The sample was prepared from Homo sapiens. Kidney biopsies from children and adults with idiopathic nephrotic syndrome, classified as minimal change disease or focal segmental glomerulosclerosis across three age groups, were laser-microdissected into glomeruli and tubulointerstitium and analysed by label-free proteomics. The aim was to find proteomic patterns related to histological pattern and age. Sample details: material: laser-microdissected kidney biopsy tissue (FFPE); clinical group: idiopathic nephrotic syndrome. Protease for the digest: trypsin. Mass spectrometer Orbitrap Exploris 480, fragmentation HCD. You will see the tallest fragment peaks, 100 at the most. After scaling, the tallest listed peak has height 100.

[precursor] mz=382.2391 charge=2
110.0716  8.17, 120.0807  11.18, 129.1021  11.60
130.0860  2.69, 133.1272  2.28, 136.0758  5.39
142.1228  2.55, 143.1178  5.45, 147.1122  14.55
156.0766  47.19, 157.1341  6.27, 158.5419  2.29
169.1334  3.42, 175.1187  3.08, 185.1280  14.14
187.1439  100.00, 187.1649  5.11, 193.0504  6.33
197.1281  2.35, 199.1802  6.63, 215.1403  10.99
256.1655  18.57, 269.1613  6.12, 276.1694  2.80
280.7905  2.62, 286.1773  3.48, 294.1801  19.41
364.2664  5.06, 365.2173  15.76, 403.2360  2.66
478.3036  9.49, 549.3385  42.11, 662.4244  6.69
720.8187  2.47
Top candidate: TLALAFK
Estimated confidence: very high, 99%
Lower-ranked matches: none in contention
Mods: none; Elemental formula: C37H62N8O9; Share of listed intensity explained: 72%; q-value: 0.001; Taxon: Homo sapiens; Precursor neutral mass: 762.464 Da; Residues whose order the peaks leave open: none
Labelled peaks: 120.0807: immonium F, 129.1021: y1-H2O, 130.0860: y1-NH3, 147.1122: y1, 157.1341: internal LA-CO, 185.1280: internal LA, 187.1439: a2, 197.1281: b2-H2O, 215.1403: b2, 256.1655: internal ALA, 276.1694: y2-H2O, 286.1773: b3, 294.1801: y2, 365.2173: y3, 403.2360: internal ALAF, 478.3036: y4, 549.3385: y5, 662.4244: y6